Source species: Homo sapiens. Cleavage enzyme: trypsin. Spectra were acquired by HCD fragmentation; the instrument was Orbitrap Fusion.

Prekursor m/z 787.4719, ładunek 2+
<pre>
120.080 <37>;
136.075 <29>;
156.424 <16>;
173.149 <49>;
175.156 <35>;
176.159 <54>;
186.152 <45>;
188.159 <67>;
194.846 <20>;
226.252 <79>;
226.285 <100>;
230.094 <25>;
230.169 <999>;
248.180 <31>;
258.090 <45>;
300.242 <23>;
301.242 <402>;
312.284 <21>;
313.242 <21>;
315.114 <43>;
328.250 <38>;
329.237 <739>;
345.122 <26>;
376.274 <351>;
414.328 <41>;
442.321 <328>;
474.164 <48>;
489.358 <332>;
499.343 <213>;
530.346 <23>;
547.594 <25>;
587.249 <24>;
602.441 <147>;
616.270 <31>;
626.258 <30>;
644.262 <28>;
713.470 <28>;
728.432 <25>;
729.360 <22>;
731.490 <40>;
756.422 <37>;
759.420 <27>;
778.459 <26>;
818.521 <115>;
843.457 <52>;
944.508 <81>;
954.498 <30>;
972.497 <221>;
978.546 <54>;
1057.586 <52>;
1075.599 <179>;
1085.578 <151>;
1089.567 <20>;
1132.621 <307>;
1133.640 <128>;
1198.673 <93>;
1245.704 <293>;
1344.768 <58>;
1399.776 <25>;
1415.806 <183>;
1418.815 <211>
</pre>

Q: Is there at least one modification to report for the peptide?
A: Yes, the peptide is modified: a TMT 6/10/11-plex tag on the N-terminus, carbamidomethylation on C5 and a TMT 6/10/11-plex tag on K10.

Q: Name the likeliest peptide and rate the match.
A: (+229.16)-VLGPC(+57.02)SEILK(+229.16)
Reliability: very strong

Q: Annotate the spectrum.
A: intact tag at 230.17; b1 at 329.24; a1 at 301.24; y1 at 376.27; y2 at 489.36; b2 at 442.32; y8 at 1132.62; y9 at 1245.70; b7 at 972.50; b3 at 499.34; y7 at 1075.60; b8 at 1085.58; y3 at 602.44; y5 at 818.52; b9 at 1198.67; a7 at 944.51; y6 at 978.55; b6 at 843.46; y7-H2O at 1057.59; internal-PC(+57.02)SE at 474.16; internal-PC(+57.02) at 258.09; internal-GPC(+57.02) at 315.11; a2 at 414.33; y4 at 731.49; b5 at 756.42; b7-H2O at 954.50; y4-H2O at 713.47; internal-PC(+57.02)S at 345.12; precursor-H2O^2 at 778.46; a5 at 728.43; internal-PC(+57.02)-CO at 230.09; internal-PC(+57.02)SEI at 587.25

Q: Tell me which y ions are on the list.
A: y1, y2, y3, y4, y5, y6, y7, y8 and y9.